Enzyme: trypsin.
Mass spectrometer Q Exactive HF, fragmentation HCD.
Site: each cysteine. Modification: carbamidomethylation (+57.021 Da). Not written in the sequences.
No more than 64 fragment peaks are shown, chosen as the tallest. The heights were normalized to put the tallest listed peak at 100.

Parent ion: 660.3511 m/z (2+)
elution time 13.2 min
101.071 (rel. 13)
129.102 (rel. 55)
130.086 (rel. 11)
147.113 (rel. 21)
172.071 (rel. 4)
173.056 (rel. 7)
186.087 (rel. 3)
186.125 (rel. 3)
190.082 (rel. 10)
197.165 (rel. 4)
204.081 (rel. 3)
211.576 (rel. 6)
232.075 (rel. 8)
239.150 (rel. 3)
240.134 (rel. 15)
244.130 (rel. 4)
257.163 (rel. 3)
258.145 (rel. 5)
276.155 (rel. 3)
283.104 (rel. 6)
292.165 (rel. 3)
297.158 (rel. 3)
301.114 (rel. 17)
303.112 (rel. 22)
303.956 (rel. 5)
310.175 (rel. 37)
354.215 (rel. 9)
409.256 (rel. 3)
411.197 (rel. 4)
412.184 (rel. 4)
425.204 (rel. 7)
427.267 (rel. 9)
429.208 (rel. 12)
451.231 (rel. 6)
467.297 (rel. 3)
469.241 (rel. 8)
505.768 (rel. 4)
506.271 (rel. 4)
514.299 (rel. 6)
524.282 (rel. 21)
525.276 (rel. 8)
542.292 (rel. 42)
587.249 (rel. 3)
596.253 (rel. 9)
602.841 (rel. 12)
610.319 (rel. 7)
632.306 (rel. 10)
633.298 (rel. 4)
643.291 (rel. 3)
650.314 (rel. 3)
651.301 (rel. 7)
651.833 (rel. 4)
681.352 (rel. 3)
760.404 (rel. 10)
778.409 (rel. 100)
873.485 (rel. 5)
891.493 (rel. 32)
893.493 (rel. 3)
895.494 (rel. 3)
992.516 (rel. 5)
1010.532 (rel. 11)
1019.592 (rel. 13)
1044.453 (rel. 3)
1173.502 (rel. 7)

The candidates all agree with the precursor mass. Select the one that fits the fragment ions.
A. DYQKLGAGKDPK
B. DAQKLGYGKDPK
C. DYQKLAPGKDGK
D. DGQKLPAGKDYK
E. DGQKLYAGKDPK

D, sequence DGQKLPAGKDYK. Series b and y, matched ions: 2 for A, 2 for B, 2 for C, 16 for D and 9 for E.

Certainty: firm
Fragment ions:
mz,ion
101.071,immonium Q
129.102,y1-H2O
130.086,y1-NH3
147.113,y1
173.056,b2
186.087,int(GQ)
186.125,int(GK)
244.130,int(KD)
257.163,int(QK)
283.104,b3-H2O
292.165,y2-H2O
301.114,b3
310.175,y2
354.215,int(PAGK)
411.197,b4-H2O
412.184,b4-NH3
425.204,y3
427.267,int(GQKL)
429.208,b4
467.297,int(QKLP)
469.241,int(PAGKD)
505.768,b10 2+
506.271,b10 2+ isotope
514.299,a5
524.282,b5-H2O
542.292,b5
602.841,y11 2+
610.319,y5
632.306,int(PAGKDY)
651.833,parent-NH3 2+
681.352,y6
760.404,y7-H2O
778.409,y7
873.485,y8-H2O
891.493,y8
895.494,b9
992.516,b10-H2O
1010.532,b10
1019.592,y9